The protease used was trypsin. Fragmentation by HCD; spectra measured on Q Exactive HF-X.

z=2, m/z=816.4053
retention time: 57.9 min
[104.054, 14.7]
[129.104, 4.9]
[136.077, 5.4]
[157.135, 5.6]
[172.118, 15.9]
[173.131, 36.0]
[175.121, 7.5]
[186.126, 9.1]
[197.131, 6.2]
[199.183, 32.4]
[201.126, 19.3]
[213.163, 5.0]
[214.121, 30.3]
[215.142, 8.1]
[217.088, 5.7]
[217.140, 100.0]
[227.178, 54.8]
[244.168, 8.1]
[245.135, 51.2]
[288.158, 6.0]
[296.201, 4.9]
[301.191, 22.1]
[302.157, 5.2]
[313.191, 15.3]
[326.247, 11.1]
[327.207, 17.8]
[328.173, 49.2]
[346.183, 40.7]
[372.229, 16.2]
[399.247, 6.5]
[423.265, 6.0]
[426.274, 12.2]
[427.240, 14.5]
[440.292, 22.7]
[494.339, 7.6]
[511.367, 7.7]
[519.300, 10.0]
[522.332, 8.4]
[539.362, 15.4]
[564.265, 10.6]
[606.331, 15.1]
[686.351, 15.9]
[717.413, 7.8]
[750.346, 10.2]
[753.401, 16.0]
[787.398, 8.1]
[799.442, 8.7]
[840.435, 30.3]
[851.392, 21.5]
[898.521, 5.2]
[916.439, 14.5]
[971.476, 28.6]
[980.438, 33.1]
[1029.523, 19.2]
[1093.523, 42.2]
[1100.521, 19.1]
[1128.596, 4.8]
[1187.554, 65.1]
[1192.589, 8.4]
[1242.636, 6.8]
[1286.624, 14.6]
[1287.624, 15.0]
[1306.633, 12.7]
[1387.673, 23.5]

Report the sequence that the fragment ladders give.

With m/z 816.4053 and charge 2+, the precursor has a neutral mass of 1630.796 Da.

Start at 19.018 (water plus a proton) and follow the y series from the C-terminus:
y2 244.168: +225.150 = a gap (could be K + P, in either order)
y3 301.191: +57.023 = G
y4 372.229: +71.038 = A
y5 519.300: +147.071 = F
y6 606.331: +87.031 = S
y7 753.401: +147.070 = F
y8 840.435: +87.034 = S
y9 971.476: +131.041 = M
y10 1100.521: +129.045 = E
y11 1187.554: +87.033 = S
y12 1286.624: +99.070 = V
y13 1387.673: +101.049 = T
Last y ion to MH+: 244.13 = a gap (could be F + P, or L/I + M, in either order)

b series | from N-terminus | start H+ (1.007):
b2 245.135: +244.128 = a gap (could be F + P, or L/I + M, in either order)
b3 346.183: +101.048 = T

Putting the steps together: <244.128>TVSEMSFSFAG<225.150>. This is not a full sequence.

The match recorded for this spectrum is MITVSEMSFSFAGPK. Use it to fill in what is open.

244.128 Da is MI, whose residues add up to 244.125.
225.150 Da is PK, whose residues add up to 225.148.
Calculated mass 1630.774 Da; observed 1630.796 Da.

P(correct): 99%
Ion assignments: {"104.05": "Imm-M", "129.10": "y1-H2O", "173.13": "int. TV-CO", "197.13": "int. IT-H2O", "201.13": "int. TV", "215.14": "int. IT", "217.14": "a2", "244.17": "y2", "245.14": "b2", "288.16": "int. TVS", "301.19": "y3", "328.17": "b3-H2O", "346.18": "b3", "372.23": "y4", "427.24": "b4-H2O", "519.30": "y5", "606.33": "y6", "753.40": "y7", "840.44": "y8", "971.48": "y9", "1100.52": "y10", "1187.55": "y11", "1286.62": "y12", "1287.62": "y12 M+1", "1387.67": "y13"}
Probably co-isolated: LLVNVIETWNM[Oxidation]QR (2+), giving y1 175.12, b2 227.18, b3 326.25, b4 440.29, b5 539.36, y4 564.27, y5 750.35, y6 851.39, y7 980.44, y8 1093.52, y9 1192.59, y10 1306.63